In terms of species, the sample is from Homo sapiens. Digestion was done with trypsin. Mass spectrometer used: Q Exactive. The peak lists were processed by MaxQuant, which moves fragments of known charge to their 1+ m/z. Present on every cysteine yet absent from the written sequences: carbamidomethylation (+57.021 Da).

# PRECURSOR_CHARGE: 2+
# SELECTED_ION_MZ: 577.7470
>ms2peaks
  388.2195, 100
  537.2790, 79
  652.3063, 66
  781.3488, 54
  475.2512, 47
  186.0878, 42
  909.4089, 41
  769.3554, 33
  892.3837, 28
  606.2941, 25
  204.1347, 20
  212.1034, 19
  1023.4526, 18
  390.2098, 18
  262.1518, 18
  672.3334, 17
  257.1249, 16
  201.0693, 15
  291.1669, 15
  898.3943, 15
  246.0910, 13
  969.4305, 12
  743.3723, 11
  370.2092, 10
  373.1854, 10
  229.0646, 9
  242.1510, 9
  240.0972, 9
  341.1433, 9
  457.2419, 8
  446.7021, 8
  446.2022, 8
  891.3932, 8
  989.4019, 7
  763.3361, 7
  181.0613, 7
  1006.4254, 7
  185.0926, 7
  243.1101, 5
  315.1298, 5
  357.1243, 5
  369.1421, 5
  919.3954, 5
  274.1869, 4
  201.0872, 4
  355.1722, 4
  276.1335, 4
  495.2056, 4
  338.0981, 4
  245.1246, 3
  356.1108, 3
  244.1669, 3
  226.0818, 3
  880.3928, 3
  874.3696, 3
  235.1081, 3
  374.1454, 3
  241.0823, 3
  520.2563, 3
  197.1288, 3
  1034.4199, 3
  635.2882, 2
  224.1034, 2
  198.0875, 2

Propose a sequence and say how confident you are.
MNQEDFQSR
Confidence in the match: very high
Other possibilities: n/a

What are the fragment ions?
229.0646 (b2-NH3), 243.1101 (internal NQ), 245.1246 (y2-NH3), 246.0910 (b2), 262.1518 (y2), 276.1335 (internal FQ), 357.1243 (b3-NH3), 373.1854 (y3-NH3), 390.2098 (y3), 446.2022 (y7-H2O 2+), 446.7021 (y7-H2O 2+ iso1), 520.2563 (y4-NH3), 537.2790 (y4), 652.3063 (y5), 763.3361 (y6-H2O), 781.3488 (y6), 891.3932 (y7-H2O), 892.3837 (y7-NH3), 909.4089 (y7), 1006.4254 (y8-NH3), 1023.4526 (y8)

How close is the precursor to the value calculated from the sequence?
We calculate m/z 577.7484, so the error is -2.4 ppm.

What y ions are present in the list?
y2, y3, y4, y5, y6, y7 and y8.

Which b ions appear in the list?
b2.